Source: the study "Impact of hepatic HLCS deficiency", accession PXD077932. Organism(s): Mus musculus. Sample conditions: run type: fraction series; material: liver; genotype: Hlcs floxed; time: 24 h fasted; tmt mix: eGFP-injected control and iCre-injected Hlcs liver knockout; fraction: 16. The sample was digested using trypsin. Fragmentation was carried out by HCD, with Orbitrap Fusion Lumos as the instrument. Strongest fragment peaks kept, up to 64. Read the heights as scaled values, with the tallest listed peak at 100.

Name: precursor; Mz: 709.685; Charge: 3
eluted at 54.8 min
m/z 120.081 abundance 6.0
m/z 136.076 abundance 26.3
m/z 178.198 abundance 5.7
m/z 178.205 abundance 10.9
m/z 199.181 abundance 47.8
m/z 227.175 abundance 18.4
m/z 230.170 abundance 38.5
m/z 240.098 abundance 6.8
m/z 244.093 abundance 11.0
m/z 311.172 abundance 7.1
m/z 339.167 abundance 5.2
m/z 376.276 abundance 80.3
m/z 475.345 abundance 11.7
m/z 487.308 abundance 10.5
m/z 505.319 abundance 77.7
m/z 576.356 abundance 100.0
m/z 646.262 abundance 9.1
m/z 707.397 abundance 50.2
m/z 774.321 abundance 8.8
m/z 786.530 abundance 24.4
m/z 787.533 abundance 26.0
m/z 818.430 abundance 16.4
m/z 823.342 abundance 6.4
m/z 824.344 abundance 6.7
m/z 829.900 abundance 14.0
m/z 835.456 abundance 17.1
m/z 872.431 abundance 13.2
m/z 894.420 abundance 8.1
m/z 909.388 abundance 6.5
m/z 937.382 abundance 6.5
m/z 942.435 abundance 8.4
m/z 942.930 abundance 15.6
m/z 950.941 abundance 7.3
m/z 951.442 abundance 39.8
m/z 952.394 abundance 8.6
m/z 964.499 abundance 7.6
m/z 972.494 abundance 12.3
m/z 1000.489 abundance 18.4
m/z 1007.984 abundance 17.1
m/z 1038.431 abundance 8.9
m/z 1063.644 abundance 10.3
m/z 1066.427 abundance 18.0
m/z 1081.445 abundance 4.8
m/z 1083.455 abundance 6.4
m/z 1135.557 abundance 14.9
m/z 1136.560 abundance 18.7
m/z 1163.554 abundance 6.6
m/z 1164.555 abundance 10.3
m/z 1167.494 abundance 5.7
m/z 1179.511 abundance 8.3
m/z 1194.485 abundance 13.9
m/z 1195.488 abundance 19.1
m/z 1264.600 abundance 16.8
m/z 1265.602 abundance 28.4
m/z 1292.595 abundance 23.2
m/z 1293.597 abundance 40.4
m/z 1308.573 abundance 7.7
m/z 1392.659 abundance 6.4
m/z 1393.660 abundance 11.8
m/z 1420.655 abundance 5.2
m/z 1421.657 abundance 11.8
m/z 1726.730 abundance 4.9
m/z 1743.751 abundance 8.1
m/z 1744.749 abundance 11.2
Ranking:
- ILNEMRDQYEQMAEK[+229.1629]: 0.99
Monoisotopic mass: 2126.0339 Da | Matched intensity: 59% | Bonds covered: 9 of 14 | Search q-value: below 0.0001 | Order not fixed by the main ion series: N3-D7
Peak assignments:
m/z 120.081 abundance 6.0 annotation none
m/z 136.076 abundance 26.3 annotation imm(Y)
m/z 178.198 abundance 5.7 annotation none
m/z 178.205 abundance 10.9 annotation none
m/z 199.181 abundance 47.8 annotation a2
m/z 227.175 abundance 18.4 annotation b2
m/z 230.170 abundance 38.5 annotation whole tag
m/z 240.098 abundance 6.8 annotation none
m/z 244.093 abundance 11.0 annotation internal-NE
m/z 311.172 abundance 7.1 annotation none
m/z 339.167 abundance 5.2 annotation none
m/z 376.276 abundance 80.3 annotation y1
m/z 475.345 abundance 11.7 annotation none
m/z 487.308 abundance 10.5 annotation y2-H2O
m/z 505.319 abundance 77.7 annotation y2
m/z 576.356 abundance 100.0 annotation y3
m/z 646.262 abundance 9.1 annotation none
m/z 707.397 abundance 50.2 annotation y4
m/z 774.321 abundance 8.8 annotation none
m/z 786.530 abundance 24.4 annotation none
m/z 787.533 abundance 26.0 annotation none
m/z 818.430 abundance 16.4 annotation y5-NH3
m/z 823.342 abundance 6.4 annotation none
m/z 824.344 abundance 6.7 annotation none
m/z 829.900 abundance 14.0 annotation none
m/z 835.456 abundance 17.1 annotation y5
m/z 872.431 abundance 13.2 annotation b7
m/z 894.420 abundance 8.1 annotation none
m/z 909.388 abundance 6.5 annotation none
m/z 937.382 abundance 6.5 annotation none
m/z 942.435 abundance 8.4 annotation y13-NH3²⁺
m/z 942.930 abundance 15.6 annotation y13-NH3²⁺ isotope
m/z 950.941 abundance 7.3 annotation y13²⁺
m/z 951.442 abundance 39.8 annotation none
m/z 952.394 abundance 8.6 annotation none
m/z 964.499 abundance 7.6 annotation y6
m/z 972.494 abundance 12.3 annotation a8
m/z 1000.489 abundance 18.4 annotation b8
m/z 1007.984 abundance 17.1 annotation none
m/z 1038.431 abundance 8.9 annotation none
m/z 1063.644 abundance 10.3 annotation none
m/z 1066.427 abundance 18.0 annotation none
m/z 1081.445 abundance 4.8 annotation none
m/z 1083.455 abundance 6.4 annotation none
m/z 1135.557 abundance 14.9 annotation a9
m/z 1136.560 abundance 18.7 annotation a9 isotope
m/z 1163.554 abundance 6.6 annotation b9
m/z 1164.555 abundance 10.3 annotation none
m/z 1167.494 abundance 5.7 annotation none
m/z 1179.511 abundance 8.3 annotation none
m/z 1194.485 abundance 13.9 annotation none
m/z 1195.488 abundance 19.1 annotation none
m/z 1264.600 abundance 16.8 annotation a10
m/z 1265.602 abundance 28.4 annotation none
m/z 1292.595 abundance 23.2 annotation b10
m/z 1293.597 abundance 40.4 annotation none
m/z 1308.573 abundance 7.7 annotation none
m/z 1392.659 abundance 6.4 annotation a11
m/z 1393.660 abundance 11.8 annotation none
m/z 1420.655 abundance 5.2 annotation b11
m/z 1421.657 abundance 11.8 annotation none
m/z 1726.730 abundance 4.9 annotation none
m/z 1743.751 abundance 8.1 annotation none
m/z 1744.749 abundance 11.2 annotation none